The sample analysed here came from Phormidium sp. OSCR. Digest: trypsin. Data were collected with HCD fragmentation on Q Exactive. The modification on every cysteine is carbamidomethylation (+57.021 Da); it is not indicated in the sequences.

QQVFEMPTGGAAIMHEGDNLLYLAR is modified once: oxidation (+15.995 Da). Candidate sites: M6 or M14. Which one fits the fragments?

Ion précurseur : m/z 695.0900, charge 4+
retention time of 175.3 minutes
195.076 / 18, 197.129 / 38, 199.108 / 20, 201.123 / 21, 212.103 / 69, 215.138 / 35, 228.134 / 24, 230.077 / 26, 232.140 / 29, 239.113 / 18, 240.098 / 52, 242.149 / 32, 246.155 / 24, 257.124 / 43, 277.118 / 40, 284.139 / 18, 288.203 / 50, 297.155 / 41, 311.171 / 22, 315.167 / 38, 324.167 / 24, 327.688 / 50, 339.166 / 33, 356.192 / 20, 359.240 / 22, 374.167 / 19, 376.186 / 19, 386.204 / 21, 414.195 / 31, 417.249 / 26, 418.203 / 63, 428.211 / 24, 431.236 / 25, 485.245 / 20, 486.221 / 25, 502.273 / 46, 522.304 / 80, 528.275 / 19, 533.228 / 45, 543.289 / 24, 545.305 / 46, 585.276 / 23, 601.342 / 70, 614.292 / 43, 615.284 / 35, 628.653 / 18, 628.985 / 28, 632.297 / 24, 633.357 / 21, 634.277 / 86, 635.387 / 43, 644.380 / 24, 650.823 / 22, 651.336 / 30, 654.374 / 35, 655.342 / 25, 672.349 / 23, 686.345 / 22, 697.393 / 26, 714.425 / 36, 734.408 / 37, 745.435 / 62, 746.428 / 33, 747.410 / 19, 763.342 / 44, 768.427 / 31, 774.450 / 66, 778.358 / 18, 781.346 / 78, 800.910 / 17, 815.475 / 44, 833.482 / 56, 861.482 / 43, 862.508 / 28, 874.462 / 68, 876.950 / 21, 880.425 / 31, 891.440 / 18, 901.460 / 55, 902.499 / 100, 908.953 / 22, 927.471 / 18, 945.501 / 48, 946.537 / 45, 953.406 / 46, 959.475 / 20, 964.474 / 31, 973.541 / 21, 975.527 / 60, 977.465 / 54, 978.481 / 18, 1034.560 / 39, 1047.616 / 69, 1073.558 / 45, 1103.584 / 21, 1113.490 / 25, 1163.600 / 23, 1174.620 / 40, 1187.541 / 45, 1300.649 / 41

Answer: M14 (QQVFEMPTGGAAIM(+15.99)HEGDNLLYLAR). On the basis of b6 at 763.342, y17^2 at 908.953 and y18^2 at 959.475, the site that fits is M14, not M6.

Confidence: confident, 99%
Peak annotations:
| m/z | ion |
|---|---|
| 239.11 | b2-H2O |
| 240.10 | b2-NH3 |
| 246.16 | y2 |
| 257.12 | b2 |
| 339.17 | b3-NH3 |
| 356.19 | b3 |
| 359.24 | y3 |
| 485.25 | b4-H2O |
| 522.30 | y4 |
| 614.29 | b5-H2O |
| 632.30 | b5 |
| 635.39 | y5 |
| 763.34 | b6 |
| 862.51 | y7 |
| 876.95 | y17-CH4SO^2 |
| 908.95 | y17^2 |
| 927.47 | y18-CH4SO^2 |
| 959.48 | y18^2 |
| 1034.56 | y9 |
| 1163.60 | y10 |
| 1300.65 | y11 |